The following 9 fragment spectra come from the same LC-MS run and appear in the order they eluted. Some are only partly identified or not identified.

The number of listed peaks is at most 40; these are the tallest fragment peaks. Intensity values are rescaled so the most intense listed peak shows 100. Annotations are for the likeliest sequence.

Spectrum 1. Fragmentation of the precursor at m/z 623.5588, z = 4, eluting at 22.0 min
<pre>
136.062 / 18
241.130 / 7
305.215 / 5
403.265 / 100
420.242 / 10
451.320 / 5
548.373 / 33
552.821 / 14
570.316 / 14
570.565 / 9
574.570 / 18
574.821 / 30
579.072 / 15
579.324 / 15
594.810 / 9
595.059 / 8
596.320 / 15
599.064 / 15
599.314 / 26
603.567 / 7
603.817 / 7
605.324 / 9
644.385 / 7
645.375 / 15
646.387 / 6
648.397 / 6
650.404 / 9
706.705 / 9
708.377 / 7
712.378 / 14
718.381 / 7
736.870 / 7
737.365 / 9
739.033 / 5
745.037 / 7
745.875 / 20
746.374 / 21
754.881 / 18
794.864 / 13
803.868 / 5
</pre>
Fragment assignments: 305.215 is whole tag; 403.265 is y4++; 420.242 is b1+; 451.320 is y1+; 548.373 is y2+; 552.821 is y7++; 599.064 is precursor-H3PO4++++; 599.314 is precursor-H3PO4++++ 13C; 794.864 is b11-H3PO4++
First choice: [TMTpro]-DRS[Phospho]PHRSS[Phospho]PSDTRPK[TMTpro]
Confidence in the match: weak, 55%
Alternatives: [TMTpro]-DRS[Phospho]PHRS[Phospho]SPSDTRPK[TMTpro] (very weak, 10%); [TMTpro]-DRS[Phospho]PHRSSPS[Phospho]DTRPK[TMTpro] (very weak, 5%); [TMTpro]-DRSPHRS[Phospho]S[Phospho]PSDTRPK[TMTpro] (very weak, 5%); anything else (very weak, 25%)

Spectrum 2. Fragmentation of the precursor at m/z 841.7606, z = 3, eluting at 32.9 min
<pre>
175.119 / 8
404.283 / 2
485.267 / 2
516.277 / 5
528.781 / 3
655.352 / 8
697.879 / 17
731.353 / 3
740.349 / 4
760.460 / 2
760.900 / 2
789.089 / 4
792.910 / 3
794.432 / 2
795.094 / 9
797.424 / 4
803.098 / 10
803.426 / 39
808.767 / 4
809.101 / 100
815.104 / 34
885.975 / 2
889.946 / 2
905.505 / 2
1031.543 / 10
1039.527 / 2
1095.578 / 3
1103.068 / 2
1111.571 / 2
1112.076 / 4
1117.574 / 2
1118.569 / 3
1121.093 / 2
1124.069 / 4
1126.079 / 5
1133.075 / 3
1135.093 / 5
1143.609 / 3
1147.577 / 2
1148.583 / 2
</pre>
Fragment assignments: 175.119 is y1+; 404.283 is b1+; 485.267 is y9++; 516.277 is b7-H3PO4++; 528.781 is y10++; 655.352 is y6+; 697.879 is y13++; 760.900 is y15-H3PO4++; 794.432 is y7-NH3+; 809.101 is precursor-H3PO4+++; 885.975 is b14-H3PO4++; 889.946 is y17-H3PO4++; 905.505 is b5+; 1031.543 is b7-H3PO4+; 1039.527 is y10-NH3+
First choice: [TMTpro]-VSREEGS[Phospho]PQLSSARPSPAQR
Confidence in the match: strong, 90%

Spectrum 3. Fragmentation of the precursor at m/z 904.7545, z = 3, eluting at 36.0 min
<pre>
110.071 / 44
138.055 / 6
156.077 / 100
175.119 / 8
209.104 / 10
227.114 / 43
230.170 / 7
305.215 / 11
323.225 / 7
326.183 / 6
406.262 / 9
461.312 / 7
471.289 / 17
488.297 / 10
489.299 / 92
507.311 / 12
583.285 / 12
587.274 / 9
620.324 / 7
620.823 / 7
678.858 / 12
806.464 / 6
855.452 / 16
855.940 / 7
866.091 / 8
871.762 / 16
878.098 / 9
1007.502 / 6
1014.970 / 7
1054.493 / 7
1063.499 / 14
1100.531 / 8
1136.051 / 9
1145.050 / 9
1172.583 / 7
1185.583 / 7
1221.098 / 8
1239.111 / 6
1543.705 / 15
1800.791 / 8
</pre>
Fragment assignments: 110.071 is immonium H; 156.077 is y1+; 209.104 is y2-H2O+; 227.114 is y2+; 305.215 is whole tag; 326.183 is y3+; 406.262 is b1+; 489.299 is b2-H3PO4+; 583.285 is y6+; 587.274 is b2+; 678.858 is b10++; 1014.970 is y20++; 1054.493 is y21-H2O++; 1063.499 is y21++; 1145.050 is b20-H3PO4++
First choice: [TMTpro]-TT[Phospho]PPPGRPPAPSSEEEDGEAVAH
Confidence in the match: strong, 90%

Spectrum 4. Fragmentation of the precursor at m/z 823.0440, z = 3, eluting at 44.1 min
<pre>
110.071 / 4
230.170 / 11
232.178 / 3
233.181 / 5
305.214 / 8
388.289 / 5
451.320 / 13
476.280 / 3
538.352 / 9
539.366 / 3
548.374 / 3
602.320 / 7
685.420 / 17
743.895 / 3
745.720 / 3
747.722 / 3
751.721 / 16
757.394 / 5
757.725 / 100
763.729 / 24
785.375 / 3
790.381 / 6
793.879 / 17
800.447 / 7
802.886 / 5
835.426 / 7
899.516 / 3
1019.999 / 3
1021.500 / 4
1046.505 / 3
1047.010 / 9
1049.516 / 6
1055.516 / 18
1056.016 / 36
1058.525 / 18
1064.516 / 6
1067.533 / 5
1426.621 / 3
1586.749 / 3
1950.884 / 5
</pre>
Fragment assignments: 305.214 is whole tag; 451.320 is y1+; 476.280 is b2+; 538.352 is y2+; 602.320 is b4-H3PO4+; 685.420 is y3+; 743.895 is y10++; 790.381 is precursor-H3PO4+++; 800.447 is y4+; 835.426 is y13-H3PO4++; 899.516 is y5+
First choice: [TMTpro]-GNGS[Phospho]GGS[Phospho]RENSTVDFSK[TMTpro]
Confidence in the match: moderate, 75%
Alternatives: [TMTpro]-GNGS[Phospho]GGSRENS[Phospho]TVDFSK[TMTpro] (very weak, 15%); [TMTpro]-GNGS[Phospho]GGSRENST[Phospho]VDFSK[TMTpro] (very weak, 5%)

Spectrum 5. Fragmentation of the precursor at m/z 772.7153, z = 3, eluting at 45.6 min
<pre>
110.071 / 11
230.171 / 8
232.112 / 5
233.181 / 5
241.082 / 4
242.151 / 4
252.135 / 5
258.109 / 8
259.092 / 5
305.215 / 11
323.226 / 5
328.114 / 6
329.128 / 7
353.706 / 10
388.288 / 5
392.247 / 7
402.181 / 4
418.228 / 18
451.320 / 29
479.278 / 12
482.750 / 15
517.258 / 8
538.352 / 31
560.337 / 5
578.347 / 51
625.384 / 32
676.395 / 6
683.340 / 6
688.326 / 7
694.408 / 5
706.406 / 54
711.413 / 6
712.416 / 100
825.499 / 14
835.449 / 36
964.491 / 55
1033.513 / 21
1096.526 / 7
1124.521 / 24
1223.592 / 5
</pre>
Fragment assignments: 241.082 is internal EE-H2O; 258.109 is internal QE; 259.092 is internal EE; 305.215 is whole tag; 392.247 is b1+; 451.320 is y1+; 479.278 is b2+; 538.352 is y2+; 560.337 is b3-H2O+; 578.347 is b3+; 625.384 is y3+; 694.408 is y4-H2O+; 706.406 is b4+; 712.416 is y4+; 825.499 is y5+; 835.449 is b5+; 964.491 is b6+; 1096.526 is a7+; 1124.521 is b7+; 1223.592 is b8+
First choice: [TMTpro]-SSVQEEC[Carbamidomethyl]VS[Phospho]TISSSK[TMTpro]
Confidence in the match: moderate, 75%
Alternatives: [TMTpro]-SSVQEEC[Carbamidomethyl]VST[Phospho]ISSSK[TMTpro] (very weak, 25%)

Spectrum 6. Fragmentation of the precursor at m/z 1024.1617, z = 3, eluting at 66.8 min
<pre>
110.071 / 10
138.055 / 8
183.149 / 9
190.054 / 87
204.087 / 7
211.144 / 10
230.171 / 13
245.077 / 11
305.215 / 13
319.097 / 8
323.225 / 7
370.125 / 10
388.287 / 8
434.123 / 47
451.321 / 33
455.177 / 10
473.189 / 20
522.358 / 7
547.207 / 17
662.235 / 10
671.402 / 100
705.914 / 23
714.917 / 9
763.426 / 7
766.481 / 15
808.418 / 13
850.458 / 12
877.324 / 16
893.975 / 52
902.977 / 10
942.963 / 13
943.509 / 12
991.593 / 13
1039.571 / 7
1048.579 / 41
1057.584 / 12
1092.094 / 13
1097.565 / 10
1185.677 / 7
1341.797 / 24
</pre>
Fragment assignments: 183.149 is internal PL-CO; 190.054 is b1+; 211.144 is internal PL; 245.077 is internal ED; 305.215 is whole tag; 319.097 is b2+; 370.125 is b3-CH4SO+; 434.123 is b3+; 451.321 is y1+; 473.189 is internal EDLD; 547.207 is b4+; 662.235 is b5+; 671.402 is y9++; 705.914 is y10-H3PO4++; 763.426 is y11-H3PO4++; 766.481 is y4+; 850.458 is y13-H3PO4++; 877.324 is b7+; 893.975 is y14-H3PO4++; 942.963 is y14++; 943.509 is y15-H3PO4++; 991.593 is y6+; 1048.579 is y17-H3PO4++; 1092.094 is y18-H3PO4++; 1097.565 is y17++; 1341.797 is y9+
First choice: [Acetyl]-M[Oxidation]EDLDQSPLVSSSDS[Phospho]PPRPQPAFK[TMTpro]
Confidence in the match: strong, 85%
Alternatives: anything else (very weak, 15%)

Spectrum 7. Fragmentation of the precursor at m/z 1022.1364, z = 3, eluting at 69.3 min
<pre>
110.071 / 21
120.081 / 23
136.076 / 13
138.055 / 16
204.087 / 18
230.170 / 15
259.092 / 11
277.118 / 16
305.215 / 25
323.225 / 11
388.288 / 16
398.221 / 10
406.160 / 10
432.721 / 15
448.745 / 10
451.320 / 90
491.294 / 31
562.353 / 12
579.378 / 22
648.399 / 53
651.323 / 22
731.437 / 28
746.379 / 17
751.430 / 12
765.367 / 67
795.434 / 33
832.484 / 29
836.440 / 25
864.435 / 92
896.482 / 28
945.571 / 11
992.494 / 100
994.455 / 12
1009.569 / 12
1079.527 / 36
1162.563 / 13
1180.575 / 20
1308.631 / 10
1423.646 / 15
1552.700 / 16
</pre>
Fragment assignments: 120.081 is immonium F; 259.092 is internal EE; 277.118 is internal EF; 305.215 is whole tag; 398.221 is y4-H3PO4++; 406.160 is internal EFE; 448.745 is y5-H3PO4++; 451.320 is y1+; 491.294 is b1+; 562.353 is y2-NH3+; 579.378 is y2+; 648.399 is y3-H3PO4+; 651.323 is b2+; 746.379 is y3+; 765.367 is b3+; 795.434 is y4-H3PO4+; 836.440 is a4+; 864.435 is b4+; 896.482 is y5-H3PO4+; 992.494 is b5+; 994.455 is y5+; 1009.569 is y6-H3PO4+; 1079.527 is b6+; 1162.563 is b7-H2O+; 1180.575 is b7+; 1308.631 is b8+; 1423.646 is b9+; 1552.700 is b10+
First choice: [TMTpro]-WC[Carbamidomethyl]NVQSTQDEFEELTM[Oxidation]S[Phospho]QK[TMTpro]
Confidence in the match: very strong, 99%

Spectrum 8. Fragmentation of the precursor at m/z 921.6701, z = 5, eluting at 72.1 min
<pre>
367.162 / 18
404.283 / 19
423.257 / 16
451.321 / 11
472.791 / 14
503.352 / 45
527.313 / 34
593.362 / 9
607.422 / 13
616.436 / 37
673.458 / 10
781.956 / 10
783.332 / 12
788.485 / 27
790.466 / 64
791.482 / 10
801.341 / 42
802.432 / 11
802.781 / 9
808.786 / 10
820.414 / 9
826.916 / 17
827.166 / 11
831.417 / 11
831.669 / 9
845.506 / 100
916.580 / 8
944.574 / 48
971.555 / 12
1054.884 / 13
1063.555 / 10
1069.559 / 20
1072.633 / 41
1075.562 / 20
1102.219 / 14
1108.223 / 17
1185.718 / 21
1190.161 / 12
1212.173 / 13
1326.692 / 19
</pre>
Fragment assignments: 367.162 is internal PPGD; 404.283 is b1+; 451.321 is y1+; 503.352 is b2+; 527.313 is y11+++; 607.422 is y2+; 616.436 is b3+; 673.458 is b4+; 781.956 is y11-NH3++; 788.485 is b5+; 790.466 is y11++; 845.506 is b6+; 916.580 is a7+; 944.574 is b7+; 1072.633 is b8+; 1185.718 is b9+; 1212.173 is y20-H3PO4++
First choice: [TMTpro]-VVLGDGVQLPPGDYSTT[Phospho]PGGTLFSTT[Phospho]PGGTRIIYDRK[TMTpro]
Confidence in the match: very weak, 25%
Alternatives: [TMTpro]-VVLGDGVQLPPGDYSTT[Phospho]PGGTLFS[Phospho]TTPGGTRIIYDRK[TMTpro] (very weak, 10%); [TMTpro]-VVLGDGVQLPPGDYS[Phospho]TTPGGTLFSTT[Phospho]PGGTRIIYDRK[TMTpro] (very weak, 10%); [TMTpro]-VVLGDGVQLPPGDYSTT[Phospho]PGGT[Phospho]LFSTTPGGTRIIYDRK[TMTpro] (very weak, 5%); anything else (weak, 50%)

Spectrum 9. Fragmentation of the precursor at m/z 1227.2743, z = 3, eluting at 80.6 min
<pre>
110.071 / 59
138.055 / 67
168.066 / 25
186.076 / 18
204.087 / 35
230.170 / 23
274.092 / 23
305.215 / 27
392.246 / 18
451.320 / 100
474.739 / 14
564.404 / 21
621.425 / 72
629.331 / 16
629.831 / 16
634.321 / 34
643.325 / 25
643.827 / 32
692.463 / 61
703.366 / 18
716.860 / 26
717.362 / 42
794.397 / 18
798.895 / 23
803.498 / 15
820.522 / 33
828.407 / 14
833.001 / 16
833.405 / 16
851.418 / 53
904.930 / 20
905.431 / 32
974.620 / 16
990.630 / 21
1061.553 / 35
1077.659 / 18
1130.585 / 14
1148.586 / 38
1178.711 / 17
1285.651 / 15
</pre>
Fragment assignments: 110.071 is immonium H; 305.215 is whole tag; 392.246 is b1+; 451.320 is y1+; 564.404 is y2+; 621.425 is y3+; 634.321 is b12-H2O++; 643.325 is b12++; 643.827 is b12++ 13C; 692.463 is y4+; 716.860 is b13++; 717.362 is b13++ 13C; 794.397 is b7+; 803.498 is y5-NH3+; 820.522 is y5+; 833.405 is b8-H2O+; 851.418 is b8+; 904.930 is b17-H3PO4++; 905.431 is b17-H3PO4++ 13C; 990.630 is y7+; 1061.553 is b10+; 1077.659 is y8+; 1130.585 is b11-H2O+; 1148.586 is b11+; 1178.711 is y9+; 1285.651 is b12+
First choice: [TMTpro]-SSGGSGGGPLSHFYSGS[Phospho]PTSYFTSGLQAGLK[TMTpro]
Confidence in the match: moderate, 75%
Alternatives: [TMTpro]-SSGGSGGGPLSHFYS[Phospho]GSPTSYFTSGLQAGLK[TMTpro] (very weak, 20%)

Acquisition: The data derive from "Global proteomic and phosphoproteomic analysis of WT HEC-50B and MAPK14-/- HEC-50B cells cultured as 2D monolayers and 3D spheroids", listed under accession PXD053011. The analysed material came from Homo sapiens. CSK lysis, reduction/alkylation, LysC/trypsin digestion, TMTpro 16plex labelling, pooling, high pH reversed-phase fractionation, Fe-NTA phosphopeptide enrichment; nanoLC on Aurora C18, 100 min gradient, Orbitrap Exploris 480 turboTMTpro, HCD. Experimental condition: strain: HEC-50B; material: cells; time: 12 days culture; extract: phosphopeptides (Fe-NTA enrichment); mixed conditions: wild type and MAPK14 knockout, 2D monolayer and 3D spheroid; fraction: 3. Enzyme used for proteolysis: trypsin. The fragmentation method was HCD, and the measurements were made on Orbitrap Exploris 480.